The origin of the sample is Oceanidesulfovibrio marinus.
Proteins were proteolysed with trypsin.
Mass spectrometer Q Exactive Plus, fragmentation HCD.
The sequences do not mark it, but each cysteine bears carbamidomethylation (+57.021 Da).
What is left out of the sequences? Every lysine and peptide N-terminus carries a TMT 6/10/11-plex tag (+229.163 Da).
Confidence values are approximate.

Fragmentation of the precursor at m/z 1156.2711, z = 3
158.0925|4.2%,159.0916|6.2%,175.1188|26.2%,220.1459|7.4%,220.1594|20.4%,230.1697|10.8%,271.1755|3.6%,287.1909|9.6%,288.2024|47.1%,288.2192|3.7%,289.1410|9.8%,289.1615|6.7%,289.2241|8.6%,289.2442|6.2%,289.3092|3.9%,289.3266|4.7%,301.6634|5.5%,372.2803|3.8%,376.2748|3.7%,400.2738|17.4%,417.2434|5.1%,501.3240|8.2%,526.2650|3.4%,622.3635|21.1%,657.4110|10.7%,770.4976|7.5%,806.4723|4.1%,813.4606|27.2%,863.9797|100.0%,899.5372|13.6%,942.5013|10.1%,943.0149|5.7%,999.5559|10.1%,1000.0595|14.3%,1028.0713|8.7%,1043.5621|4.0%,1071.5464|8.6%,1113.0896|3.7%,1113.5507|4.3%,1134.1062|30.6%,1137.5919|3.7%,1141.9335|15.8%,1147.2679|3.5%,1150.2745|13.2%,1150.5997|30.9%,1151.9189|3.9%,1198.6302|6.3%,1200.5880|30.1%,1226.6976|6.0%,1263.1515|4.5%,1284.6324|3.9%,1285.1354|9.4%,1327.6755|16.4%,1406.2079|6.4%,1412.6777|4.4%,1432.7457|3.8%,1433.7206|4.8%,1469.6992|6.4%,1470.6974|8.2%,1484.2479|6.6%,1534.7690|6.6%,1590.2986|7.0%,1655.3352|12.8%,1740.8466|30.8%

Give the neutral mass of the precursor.
The expression (m/z − 1.00728) × 3 evaluates to 3465.791 Da.

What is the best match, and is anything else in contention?
- GLTGVLESTRPASLDTGLGPDEEEPLWEIR [0.99]

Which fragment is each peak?
158.0925 → y1-NH3
159.0916 → imm(W)
175.1188 → y1
230.1697 → cleaved tag
271.1755 → y2-NH3
287.1909 → b1
288.2024 → y2
372.2803 → a2
400.2738 → b2
417.2434 → y3
501.3240 → b3
526.2650 → internal EPLW
622.3635 → b10++
657.4110 → b5
770.4976 → b6
806.4723 → b14++
813.4606 → y6
863.9797 → b15++
899.5372 → b7
942.5013 → y7
943.0149 → b17++
999.5559 → b18++
1000.0595 → b18++ iso1
1028.0713 → b19++
1071.5464 → y8
1134.1062 → b21++
1150.2745 → precursor-H2O+++
1150.5997 → precursor-NH3+++
1198.6302 → b22++
1200.5880 → y9
1226.6976 → b10-NH3
1263.1515 → b23++
1284.6324 → y23++
1285.1354 → y23++ iso1
1327.6755 → b24++
1412.6777 → y11
1432.7457 → b26++
1469.6992 → y12
1470.6974 → y12 iso1
1590.2986 → b28++
1740.8466 → y15

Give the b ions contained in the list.
b1, b2, b3, b5, b6, b7, b10, b14, b15, b17, b18, b19, b21, b22, b23, b24, b26 and b28.

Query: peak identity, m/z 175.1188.
The annotation at m/z 175.1188 is y1, which stands for the last residue (R), charge 1+.